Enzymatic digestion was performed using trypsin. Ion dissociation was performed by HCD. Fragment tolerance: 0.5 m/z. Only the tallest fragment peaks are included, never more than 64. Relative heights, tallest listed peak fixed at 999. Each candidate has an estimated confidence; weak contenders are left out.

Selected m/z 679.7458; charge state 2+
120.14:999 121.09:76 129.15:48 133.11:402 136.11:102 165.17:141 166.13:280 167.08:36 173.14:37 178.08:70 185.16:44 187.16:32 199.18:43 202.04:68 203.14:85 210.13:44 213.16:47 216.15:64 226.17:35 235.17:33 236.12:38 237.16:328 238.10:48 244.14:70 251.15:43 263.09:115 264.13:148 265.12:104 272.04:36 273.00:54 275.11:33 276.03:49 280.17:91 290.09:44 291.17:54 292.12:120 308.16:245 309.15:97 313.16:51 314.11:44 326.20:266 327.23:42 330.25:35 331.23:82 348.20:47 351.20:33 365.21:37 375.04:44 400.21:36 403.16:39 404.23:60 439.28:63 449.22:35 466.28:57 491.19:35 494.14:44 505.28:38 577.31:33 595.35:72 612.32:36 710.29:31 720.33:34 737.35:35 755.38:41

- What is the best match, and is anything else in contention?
  TYSNEC[Carbamidomethyl]MFC[Carbamidomethyl]F
Probability: 99%

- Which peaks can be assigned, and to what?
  {"120.14": "immonium F", "237.16": "a2", "166.13": "y1", "326.20": "y2", "308.16": "y2-H2O", "136.11": "immonium Y", "595.35": "b5", "466.28": "b4", "755.38": "b6", "737.35": "b6-H2O", "449.22": "b4-NH3", "577.31": "b5-H2O"}

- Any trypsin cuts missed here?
  No, none.

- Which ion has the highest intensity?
  Peak at m/z 120.14, assigned immonium F: the immonium ion of phenylalanine.

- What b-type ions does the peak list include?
  b4, b5 and b6.